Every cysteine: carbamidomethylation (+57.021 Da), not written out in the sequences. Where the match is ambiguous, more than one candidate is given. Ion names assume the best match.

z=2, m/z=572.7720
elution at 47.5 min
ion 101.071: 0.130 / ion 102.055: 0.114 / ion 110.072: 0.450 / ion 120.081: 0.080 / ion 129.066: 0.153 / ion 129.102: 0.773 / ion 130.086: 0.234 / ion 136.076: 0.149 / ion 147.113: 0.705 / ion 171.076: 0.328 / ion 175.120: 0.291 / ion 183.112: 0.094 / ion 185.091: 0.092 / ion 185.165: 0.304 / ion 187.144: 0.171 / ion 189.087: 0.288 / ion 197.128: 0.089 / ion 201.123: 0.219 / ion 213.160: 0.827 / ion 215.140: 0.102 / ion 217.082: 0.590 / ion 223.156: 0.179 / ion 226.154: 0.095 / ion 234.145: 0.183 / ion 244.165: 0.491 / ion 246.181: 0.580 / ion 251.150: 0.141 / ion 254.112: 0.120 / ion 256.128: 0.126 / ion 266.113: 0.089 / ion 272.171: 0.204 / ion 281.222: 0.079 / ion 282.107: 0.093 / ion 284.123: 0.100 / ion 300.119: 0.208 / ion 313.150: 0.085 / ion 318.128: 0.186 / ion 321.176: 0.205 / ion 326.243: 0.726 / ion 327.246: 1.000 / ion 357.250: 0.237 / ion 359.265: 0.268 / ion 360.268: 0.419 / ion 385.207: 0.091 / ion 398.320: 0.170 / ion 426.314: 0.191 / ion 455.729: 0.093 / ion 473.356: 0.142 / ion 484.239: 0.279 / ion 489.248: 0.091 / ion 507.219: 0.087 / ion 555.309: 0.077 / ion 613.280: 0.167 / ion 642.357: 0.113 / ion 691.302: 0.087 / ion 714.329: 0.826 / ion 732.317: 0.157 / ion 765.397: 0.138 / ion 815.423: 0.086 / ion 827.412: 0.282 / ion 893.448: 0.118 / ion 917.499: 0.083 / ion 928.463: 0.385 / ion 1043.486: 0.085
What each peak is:
- y(1), 147.113
- y(2), 234.145
- y(3), 321.176
- y(4), 484.239
- y(5), 613.280
- y(6), 714.329
- y(7), 827.412
- y(8), 928.463
- y(9), 1043.486
- b(2), 217.082
- b(3), 318.128
- y(1)-H2O, 129.102
- y(1)-NH3, 130.086
- y(8)-H2O^2, 455.729
- b(3)-H2O, 300.119
- a(2), 189.087
- imm. E, 102.055
- imm. Y, 136.076
Suggested sequence: TDTLTEYSSK
Probability: 0.99
Formula: C48H77N11O21 | Protein: Adhesion G protein-coupled receptor L3 (Adgrl3, Q80TS3) | Residues: 247-256 | Order taken from the database: none

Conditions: Sample species: Mus musculus. Experimental condition: genotype: wild type; material: forebrain; extract: integral membrane fraction (carbonate-extracted); time: adult. Proteins were digested with trypsin.